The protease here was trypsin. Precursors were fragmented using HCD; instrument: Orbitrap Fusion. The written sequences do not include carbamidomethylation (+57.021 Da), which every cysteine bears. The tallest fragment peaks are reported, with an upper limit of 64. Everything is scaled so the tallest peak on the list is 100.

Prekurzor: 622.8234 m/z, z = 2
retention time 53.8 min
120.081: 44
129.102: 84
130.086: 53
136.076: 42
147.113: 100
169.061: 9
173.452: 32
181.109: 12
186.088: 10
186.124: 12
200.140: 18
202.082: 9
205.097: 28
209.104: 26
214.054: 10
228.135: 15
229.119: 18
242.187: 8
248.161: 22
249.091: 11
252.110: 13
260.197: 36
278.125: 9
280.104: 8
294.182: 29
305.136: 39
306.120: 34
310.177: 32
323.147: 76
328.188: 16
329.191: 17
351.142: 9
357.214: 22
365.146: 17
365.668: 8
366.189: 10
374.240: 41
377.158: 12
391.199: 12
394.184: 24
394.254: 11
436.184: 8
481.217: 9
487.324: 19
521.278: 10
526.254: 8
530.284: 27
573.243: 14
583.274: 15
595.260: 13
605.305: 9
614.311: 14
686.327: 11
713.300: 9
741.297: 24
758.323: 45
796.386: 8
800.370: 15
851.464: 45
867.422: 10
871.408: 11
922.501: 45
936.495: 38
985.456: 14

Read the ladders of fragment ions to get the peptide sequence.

Precursor record: m/z 622.8234 | charge 2+ | neutral mass 1243.632 Da.

y fragments, read from the C-terminus, starting with one water and one proton (19.018):
y1 147.113: +128.095 = K
y2 260.197: +113.084 = L/I
y3 374.240: +114.043 = N
y4 487.324: +113.084 = L/I
y? 851.464: +364.140 = a stretch of undetermined residues
y? 922.501: +71.037 = A
From the last y ion to the intact peptide (MH+): 322.14 = a stretch of undetermined residues

Reading the b ions from the N-terminus, with a proton (1.007) as the start:
b2 186.088: +185.081 = a gap that fits A + N, or G + Q (order open)
b3 323.147: +137.059 = H
b4 394.184: +71.037 = A
b5 481.217: +87.033 = S
b6 595.260: +114.043 = N
b7 758.323: +163.063 = Y
b8 871.408: +113.085 = L/I
b9 985.456: +114.048 = N
Subtract the last b ion from the whole peptide (MH+, less water): 241.17 = a gap that fits K + L/I (order open)

These singly charged ions give only part of the sequence: [gap 185.081]HASNYLNLK. Any L could be I.

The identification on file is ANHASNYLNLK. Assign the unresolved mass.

185.081: AN, 185.080 by calculation
Calculated mass 1243.631 Da; observed 1243.632 Da.

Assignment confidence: very high, 99%
Assignments:
y1 147.113
y2 260.197
y3 374.240
y4 487.324
y7 851.464
y8 922.501
y9^2 530.284
b2 186.088
b3 323.147
b4 394.184
b5 481.217
b6 595.260
b7 758.323
b8 871.408
b9 985.456
y1-H2O 129.102
y1-NH3 130.086
y2-H2O 242.187
y3-NH3 357.214
y9-H2O^2 521.278
b2-NH3 169.061
b3-H2O 305.136
b3-NH3 306.120
b4-NH3 377.158
b7-NH3 741.297
a4 366.189
precursor-NH3^2 614.311
HA-CO internal 181.109
LN-CO internal 200.140
SN internal 202.082
HA internal 209.104
LN internal 228.135
NH internal 252.110
SNY internal 365.146
NYL internal 391.199
ASNY internal 436.184
immonium Y 136.076
Likely co-fragmented peptide: FGATANVGYDTK, charge 2, m/z 622.30; its peaks: b2 205.097, y2 248.161, y4 526.254, y5 583.274, y7 796.386, y8 867.422